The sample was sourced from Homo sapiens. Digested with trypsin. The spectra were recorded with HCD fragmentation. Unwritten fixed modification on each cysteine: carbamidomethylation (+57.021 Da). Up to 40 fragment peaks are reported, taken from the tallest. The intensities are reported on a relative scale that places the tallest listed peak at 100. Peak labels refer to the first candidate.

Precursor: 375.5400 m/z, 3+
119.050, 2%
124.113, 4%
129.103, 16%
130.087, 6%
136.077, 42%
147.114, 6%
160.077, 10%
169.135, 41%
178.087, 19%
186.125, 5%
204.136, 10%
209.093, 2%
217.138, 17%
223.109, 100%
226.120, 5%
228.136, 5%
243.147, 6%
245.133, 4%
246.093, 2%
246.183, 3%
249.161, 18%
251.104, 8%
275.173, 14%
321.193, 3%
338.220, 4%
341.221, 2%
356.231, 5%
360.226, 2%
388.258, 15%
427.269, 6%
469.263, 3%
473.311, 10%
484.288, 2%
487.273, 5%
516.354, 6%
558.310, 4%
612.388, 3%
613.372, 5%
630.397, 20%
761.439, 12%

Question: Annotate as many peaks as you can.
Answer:
147.114,y1
204.136,y2
275.173,y3
388.258,y4
516.354,y5
630.397,y6
761.439,y7
251.104,b2
129.103,y1-H2O
130.087,y1-NH3
186.125,y2-H2O
613.372,y6-NH3
223.109,a2
217.138,int(LM-CO)
243.147,int(NK)
245.133,int(LM)
246.093,int(MN)
356.231,int(NKL)
427.269,int(NKLA)
487.273,int(LMNK)
136.077,imm(Y)

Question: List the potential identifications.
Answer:
#1 SYLMNKLAGK - 0.90